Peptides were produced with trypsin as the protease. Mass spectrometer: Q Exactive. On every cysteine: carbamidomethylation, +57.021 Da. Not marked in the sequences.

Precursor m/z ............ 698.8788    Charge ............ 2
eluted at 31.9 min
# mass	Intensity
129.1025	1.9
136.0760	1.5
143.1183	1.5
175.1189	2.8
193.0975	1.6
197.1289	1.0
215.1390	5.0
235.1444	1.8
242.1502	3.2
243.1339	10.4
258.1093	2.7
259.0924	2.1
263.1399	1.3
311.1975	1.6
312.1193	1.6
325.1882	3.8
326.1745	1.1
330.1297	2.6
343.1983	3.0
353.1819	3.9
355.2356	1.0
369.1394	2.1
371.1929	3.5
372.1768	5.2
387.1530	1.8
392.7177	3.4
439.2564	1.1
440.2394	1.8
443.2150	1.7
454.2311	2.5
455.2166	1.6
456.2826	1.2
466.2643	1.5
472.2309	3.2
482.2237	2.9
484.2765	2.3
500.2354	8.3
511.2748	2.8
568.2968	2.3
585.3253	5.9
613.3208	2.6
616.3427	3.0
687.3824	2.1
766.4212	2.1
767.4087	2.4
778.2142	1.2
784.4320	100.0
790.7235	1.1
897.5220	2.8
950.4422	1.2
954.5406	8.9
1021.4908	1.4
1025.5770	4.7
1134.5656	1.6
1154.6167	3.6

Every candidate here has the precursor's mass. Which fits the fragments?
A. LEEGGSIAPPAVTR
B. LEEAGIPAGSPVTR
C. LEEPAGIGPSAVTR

B. Matching b and y ions: 5 for A, 14 for B and 7 for C.

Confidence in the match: 0.99
Ions assigned: y1 (175.1189), PV internal (197.1289), a2 (215.1390), AGI internal (242.1502), b2 (243.1339), EAG internal (258.1093), EE internal (259.0924), EEA-18 internal (312.1193), EEA internal (330.1297), EAGI internal (371.1929), b3 (372.1768), EEAG internal (387.1530), y8^2 (392.7177), b4 (443.2150), b5-18 (482.2237), b5 (500.2354), a6 (585.3253), b6 (613.3208), y6 (616.3427), y7 (687.3824), y8-18 (766.4212), y8-17 (767.4087), y8 (784.4320), y9 (897.5220), y10 (954.5406), y11 (1025.5770), y12 (1154.6167)